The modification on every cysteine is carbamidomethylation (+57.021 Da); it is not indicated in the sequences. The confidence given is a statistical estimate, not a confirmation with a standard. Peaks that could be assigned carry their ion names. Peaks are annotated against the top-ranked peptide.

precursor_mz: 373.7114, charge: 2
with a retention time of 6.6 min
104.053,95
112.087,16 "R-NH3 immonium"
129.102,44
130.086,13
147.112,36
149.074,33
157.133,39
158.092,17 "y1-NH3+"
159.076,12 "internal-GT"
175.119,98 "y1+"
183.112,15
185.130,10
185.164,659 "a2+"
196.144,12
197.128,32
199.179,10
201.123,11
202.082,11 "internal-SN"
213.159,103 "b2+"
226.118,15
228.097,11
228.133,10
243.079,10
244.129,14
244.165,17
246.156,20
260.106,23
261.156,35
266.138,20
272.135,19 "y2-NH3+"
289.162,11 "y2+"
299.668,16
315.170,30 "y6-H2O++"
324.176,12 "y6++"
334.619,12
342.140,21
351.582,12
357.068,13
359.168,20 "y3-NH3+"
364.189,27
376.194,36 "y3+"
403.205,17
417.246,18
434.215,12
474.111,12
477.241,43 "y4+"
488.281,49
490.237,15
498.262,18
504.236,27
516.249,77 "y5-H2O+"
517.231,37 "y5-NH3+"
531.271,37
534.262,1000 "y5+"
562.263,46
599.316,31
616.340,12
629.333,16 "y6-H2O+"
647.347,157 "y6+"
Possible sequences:
1. VIGTSNR, probability 0.99
Modifications: none; Calculated monoisotopic mass: 745.4083 Da; Mass error: -0.0 ppm; Share of listed intensity explained: 72%; Backbone bonds with an ion: 6 of 6; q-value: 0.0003; Precursor neutral mass: 745.408 Da; Order taken from the database: none

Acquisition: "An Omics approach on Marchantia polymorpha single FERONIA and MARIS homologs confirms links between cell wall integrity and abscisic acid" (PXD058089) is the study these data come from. In terms of species, the sample is from Marchantia polymorpha. Conditions of this sample: run type: fraction series; material: thallus with rhizoids; pooled conditions: Tak-1, Tak-2, Mpfer-1, Mpmri-1; extract: strong cation exchange fractionation; fraction: SCX fraction 5. The enzyme used for digestion was trypsin. Instrument and fragmentation method: Q Exactive Plus, HCD.